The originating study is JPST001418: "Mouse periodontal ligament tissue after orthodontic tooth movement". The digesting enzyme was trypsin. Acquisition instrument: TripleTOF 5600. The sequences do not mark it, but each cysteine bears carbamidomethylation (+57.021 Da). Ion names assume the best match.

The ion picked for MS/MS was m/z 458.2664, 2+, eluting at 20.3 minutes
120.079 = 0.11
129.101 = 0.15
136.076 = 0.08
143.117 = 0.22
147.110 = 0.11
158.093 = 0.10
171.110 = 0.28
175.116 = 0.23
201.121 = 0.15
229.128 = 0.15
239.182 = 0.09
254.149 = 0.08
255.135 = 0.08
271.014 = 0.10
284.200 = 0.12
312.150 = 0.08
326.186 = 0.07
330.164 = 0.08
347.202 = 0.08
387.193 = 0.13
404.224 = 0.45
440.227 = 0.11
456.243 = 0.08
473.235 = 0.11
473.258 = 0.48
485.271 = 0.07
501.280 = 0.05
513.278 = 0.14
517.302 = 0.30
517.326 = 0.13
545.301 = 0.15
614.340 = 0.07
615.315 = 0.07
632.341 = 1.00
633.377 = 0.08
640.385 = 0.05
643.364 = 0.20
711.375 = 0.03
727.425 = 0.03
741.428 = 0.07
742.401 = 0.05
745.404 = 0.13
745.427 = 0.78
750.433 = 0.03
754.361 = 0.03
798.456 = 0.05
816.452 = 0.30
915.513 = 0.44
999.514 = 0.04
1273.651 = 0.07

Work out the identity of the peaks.
- y1 +R, 175.116
- y3 +TA, 347.202
- y4 +G, 404.224
- y5 +L, 517.302
- y6 +D, 632.341
- y7 +L, 745.427
- y8 +A, 816.452
- b2 +VA, 171.110
- b3 +L, 284.200
- b8, 741.428
- y1-NH3, 158.093
- y2-NH3, 229.128
- y4-NH3, 387.193
- y6-NH3, 615.315
- y8-H2O, 798.456
- a2, 143.117

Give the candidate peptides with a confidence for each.
VALDLGTAR [99%]

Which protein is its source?
Collagen alpha-1(XXVIII) chain (Col28a1, Q2UY11), residues 828 to 836.

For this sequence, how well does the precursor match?
theoretical_mz=458.2665; error=-0.3 ppm.

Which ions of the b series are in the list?
b2, b3 and b8.

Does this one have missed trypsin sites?
Missed cleavages: none.